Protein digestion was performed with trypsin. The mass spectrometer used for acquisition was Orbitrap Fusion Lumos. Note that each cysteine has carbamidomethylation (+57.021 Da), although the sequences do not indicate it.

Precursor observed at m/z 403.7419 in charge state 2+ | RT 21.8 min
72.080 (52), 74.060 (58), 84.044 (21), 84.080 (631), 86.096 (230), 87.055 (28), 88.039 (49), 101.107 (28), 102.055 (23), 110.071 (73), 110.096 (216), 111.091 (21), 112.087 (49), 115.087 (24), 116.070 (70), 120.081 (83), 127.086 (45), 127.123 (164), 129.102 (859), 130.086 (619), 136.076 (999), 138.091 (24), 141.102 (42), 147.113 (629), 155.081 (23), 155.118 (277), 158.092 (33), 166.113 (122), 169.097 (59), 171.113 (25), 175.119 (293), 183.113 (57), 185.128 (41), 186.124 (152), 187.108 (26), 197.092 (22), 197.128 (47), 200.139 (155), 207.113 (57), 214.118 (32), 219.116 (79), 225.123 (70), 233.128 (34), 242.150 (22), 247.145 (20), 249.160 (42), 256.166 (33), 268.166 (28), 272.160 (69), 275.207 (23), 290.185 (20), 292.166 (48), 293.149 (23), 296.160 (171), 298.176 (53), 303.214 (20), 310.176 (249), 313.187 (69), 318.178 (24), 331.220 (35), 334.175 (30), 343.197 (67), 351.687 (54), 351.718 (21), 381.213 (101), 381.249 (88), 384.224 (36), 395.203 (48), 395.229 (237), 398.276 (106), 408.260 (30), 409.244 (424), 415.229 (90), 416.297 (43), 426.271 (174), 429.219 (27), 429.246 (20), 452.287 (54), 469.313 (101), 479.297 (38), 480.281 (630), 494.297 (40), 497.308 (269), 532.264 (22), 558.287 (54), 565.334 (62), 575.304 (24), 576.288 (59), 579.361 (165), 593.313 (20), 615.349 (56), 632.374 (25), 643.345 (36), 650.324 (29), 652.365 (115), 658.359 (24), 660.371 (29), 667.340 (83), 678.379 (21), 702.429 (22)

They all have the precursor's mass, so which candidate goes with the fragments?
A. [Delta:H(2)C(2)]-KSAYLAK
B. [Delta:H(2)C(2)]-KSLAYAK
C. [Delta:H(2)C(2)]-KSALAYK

C, which is [Delta:H(2)C(2)]-KSALAYK. b and y ion matches: 8 for A, 8 for B and 13 for C.

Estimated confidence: 90%
Fragment assignments:
84.080 K-NH3 immonium
86.096 L/I immonium
101.107 K immonium
127.123 a(1)
129.102 y(1)-H2O
130.086 y(1)-NH3
136.076 Y immonium
147.113 y(1)
155.118 b(1)
185.128 int(AL)
225.123 b(2)-NH3
242.150 b(2)
249.160 b(5)(2+)
256.166 int(ALA)
272.160 int(SAL)
292.166 y(2)-H2O
293.149 y(2)-NH3
296.160 b(3)-NH3
310.176 y(2)
313.187 b(3)
343.197 int(SALA)
381.213 y(3)
395.229 precursor-NH3(2+)
398.276 a(4)
408.260 b(4)-H2O
409.244 b(4)-NH3
426.271 b(4)
469.313 a(5)
479.297 b(5)-H2O
480.281 b(5)-NH3
494.297 y(4)
497.308 b(5)
565.334 y(5)
632.374 a(6)
643.345 b(6)-NH3
652.365 y(6)
660.371 b(6)